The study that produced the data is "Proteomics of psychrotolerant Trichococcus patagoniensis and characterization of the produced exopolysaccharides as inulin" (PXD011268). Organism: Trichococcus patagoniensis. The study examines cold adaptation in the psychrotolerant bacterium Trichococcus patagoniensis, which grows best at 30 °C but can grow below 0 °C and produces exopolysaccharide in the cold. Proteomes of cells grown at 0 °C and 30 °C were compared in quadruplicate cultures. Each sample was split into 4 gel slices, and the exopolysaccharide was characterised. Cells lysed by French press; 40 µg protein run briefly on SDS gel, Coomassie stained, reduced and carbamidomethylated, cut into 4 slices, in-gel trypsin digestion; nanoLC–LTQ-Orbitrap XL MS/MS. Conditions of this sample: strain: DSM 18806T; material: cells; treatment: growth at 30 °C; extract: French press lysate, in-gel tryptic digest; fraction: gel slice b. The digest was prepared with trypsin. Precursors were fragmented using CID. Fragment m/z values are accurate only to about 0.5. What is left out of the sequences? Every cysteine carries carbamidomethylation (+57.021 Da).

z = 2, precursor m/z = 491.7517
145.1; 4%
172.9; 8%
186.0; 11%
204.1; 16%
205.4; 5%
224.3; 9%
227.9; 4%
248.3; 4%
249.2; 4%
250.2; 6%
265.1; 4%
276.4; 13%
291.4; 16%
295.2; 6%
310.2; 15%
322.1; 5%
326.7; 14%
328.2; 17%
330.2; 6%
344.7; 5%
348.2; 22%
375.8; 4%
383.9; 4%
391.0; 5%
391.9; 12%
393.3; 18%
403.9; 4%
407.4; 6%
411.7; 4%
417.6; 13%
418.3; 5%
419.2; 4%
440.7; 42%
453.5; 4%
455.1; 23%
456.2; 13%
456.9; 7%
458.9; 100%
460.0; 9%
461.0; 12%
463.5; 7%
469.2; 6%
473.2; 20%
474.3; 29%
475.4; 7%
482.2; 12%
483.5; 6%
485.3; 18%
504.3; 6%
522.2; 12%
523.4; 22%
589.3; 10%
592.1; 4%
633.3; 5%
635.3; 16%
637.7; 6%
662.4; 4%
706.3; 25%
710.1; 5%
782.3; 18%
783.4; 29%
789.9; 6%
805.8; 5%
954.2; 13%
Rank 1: LYAIMDEK
ID confidence: high
Mods: none | Formula: C44H71N9O14S | Precursor mass error: +4.8 ppm | Matched intensity: 12% | Protein: ATPase subunit of ABC transporter with duplicated ATPase domains (C8U37_1239, A0A2T5IBQ4) | Protein positions: 92-99 | Protein's organism: Trichococcus patagoniensis | Order taken from the database: L1-Y2, D6-K8
Peaks accounted for:
- a2, 249.2
- b3-18, 330.2
- b3, 348.2
- y4-18, 504.3
- y4, 522.2
- b5, 592.1
- y5, 635.3
- y6, 706.3